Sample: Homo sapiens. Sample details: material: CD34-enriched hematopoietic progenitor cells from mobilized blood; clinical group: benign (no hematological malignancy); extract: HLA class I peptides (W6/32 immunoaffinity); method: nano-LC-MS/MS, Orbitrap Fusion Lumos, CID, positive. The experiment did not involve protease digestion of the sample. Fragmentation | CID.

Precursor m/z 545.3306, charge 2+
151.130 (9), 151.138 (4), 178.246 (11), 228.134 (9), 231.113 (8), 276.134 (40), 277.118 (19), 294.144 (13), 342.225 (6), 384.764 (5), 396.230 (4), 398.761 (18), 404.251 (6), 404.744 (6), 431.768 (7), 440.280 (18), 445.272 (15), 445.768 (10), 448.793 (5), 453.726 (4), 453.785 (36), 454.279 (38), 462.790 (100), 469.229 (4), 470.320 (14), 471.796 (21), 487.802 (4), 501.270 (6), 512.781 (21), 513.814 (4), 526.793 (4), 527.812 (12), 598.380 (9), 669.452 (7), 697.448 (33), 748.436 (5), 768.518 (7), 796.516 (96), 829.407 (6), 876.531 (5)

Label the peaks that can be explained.
228.134 QV internal
276.134 y2-H2O
277.118 y2-NH3
294.144 y2
342.225 b3
398.761 b7 2+
453.785 b8-H2O 2+
454.279 b8-NH3 2+
462.790 b8 2+
470.320 b4
598.380 b5
669.452 a6
697.448 b6
748.436 y6
768.518 a7
796.516 b7
876.531 y7

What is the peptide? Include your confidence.
1. GRKKQVVQF (confidence 99%)

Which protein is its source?
Quinone oxidoreductase-like protein 1 (CRYZL1, O95825), residues 341 to 349.

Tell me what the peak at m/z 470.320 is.
Assignment for m/z 470.320: b4, i.e. the first 4 residues (GRKK), charge 1+.